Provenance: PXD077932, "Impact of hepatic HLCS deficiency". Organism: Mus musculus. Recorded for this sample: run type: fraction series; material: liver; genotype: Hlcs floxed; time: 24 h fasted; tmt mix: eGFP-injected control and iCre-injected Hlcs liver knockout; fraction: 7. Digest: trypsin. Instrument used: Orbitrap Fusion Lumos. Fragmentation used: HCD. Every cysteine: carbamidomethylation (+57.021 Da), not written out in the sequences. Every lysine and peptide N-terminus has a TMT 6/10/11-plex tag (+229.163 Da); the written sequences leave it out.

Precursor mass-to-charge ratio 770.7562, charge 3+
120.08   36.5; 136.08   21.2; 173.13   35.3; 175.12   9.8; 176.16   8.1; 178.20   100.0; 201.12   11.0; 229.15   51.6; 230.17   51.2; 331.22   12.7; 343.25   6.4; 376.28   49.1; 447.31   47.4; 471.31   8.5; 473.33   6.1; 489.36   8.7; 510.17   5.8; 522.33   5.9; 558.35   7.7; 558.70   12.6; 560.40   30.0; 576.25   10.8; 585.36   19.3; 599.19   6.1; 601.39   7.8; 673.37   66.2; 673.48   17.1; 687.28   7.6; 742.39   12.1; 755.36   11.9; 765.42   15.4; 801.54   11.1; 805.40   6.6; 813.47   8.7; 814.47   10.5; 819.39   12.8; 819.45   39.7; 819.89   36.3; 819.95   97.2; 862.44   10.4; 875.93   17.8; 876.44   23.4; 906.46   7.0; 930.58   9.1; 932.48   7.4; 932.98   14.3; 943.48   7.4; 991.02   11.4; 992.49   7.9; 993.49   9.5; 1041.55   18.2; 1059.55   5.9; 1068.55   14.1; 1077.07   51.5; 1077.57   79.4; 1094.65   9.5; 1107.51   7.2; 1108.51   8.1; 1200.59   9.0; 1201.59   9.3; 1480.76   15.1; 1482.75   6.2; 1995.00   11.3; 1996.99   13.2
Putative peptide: TLNDMRQEYEQLIAK
Estimated confidence: confident, 99%
Calculated monoisotopic mass: 2309.2455 Da
Cleavages seen: 9 of 14
Taxon: Homo sapiens
Observed mass: 2309.247 Da
Residues whose order the peaks leave open: L2-N3, M5-Y9
What each peak is: 136.08 [imm Y]; 230.17 [tag ion]; 331.22 [b1]; 376.28 [y1]; 447.31 [y2]; 558.35 [b3]; 560.40 [y3]; 673.37 [b4]; 673.48 [y4]; 755.36 [b10^2]; 801.54 [y5]; 819.39 [b11^2]; 819.45 [y11^2]; 875.93 [b12^2]; 876.44 [b12^2 13C]; 930.58 [y6]; 932.48 [b13^2]; 932.98 [b13^2 13C]; 943.48 [b6-17]; 1200.59 [b8-17]; 1201.59 [b8-17 13C]
Another precursor seems to contribute: LQNLDGTCADSYSFVFSR (3+, m/z 770.37): 175.12 [y1]; 471.31 [b2]; 585.36 [b3]; 742.39 [y6]; 813.47 [b5]; 992.49 [y8]; 1107.51 [y9]